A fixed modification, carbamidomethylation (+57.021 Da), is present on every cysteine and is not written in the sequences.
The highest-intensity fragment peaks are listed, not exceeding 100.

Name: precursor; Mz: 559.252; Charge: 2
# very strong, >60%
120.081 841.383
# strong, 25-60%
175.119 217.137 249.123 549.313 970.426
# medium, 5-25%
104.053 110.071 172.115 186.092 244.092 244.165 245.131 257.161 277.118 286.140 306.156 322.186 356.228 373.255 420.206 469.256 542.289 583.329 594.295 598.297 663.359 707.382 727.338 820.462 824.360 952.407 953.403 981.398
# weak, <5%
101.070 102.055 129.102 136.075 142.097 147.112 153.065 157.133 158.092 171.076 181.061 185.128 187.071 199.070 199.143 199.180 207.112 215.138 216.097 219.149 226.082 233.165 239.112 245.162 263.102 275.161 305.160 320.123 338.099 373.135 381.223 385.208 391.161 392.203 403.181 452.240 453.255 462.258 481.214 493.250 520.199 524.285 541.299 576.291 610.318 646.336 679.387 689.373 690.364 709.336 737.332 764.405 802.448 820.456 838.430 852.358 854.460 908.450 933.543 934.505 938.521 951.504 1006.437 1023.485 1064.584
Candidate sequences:
#1 FENEEFFR, probability 99%
Modifications: none
Chemical formula: C52H68N12O16
Calculated monoisotopic mass: 1116.4876 Da
Order not fixed by the main ion series: none
Labelled peaks: [(175.12, "y(1)"), (322.19, "y(2)"), (469.26, "y(3)"), (598.30, "y(4)"), (727.34, "y(5)"), (841.38, "y(6)"), (970.43, "y(7)"), (277.12, "b(2)"), (391.16, "b(3)"), (520.20, "b(4)"), (158.09, "y(1)-NH3"), (305.16, "y(2)-NH3"), (709.34, "y(5)-H2O"), (824.36, "y(6)-NH3"), (952.41, "y(7)-H2O"), (953.40, "y(7)-NH3"), (249.12, "a(2)"), (216.10, "EN-CO internal"), (226.08, "EN-H2O internal"), (244.09, "EN internal"), (373.14, "ENE internal"), (102.06, "Imm-E"), (120.08, "Imm-F")]
Likely also present: MLINQHTLIFDGSTNPAHPK, 4+, precursor 559.29. Ions: y(1) 147.11, y(2) 244.17, b(2) 245.13, y(3) 381.22, y(5) 549.31, y(6) 663.36, y(7) 764.41, b(8) 951.50, y(10) 1023.49, b(9) 1064.58

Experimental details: Cleavage enzyme: trypsin. Measurements were performed with Orbitrap Fusion Lumos as the instrument.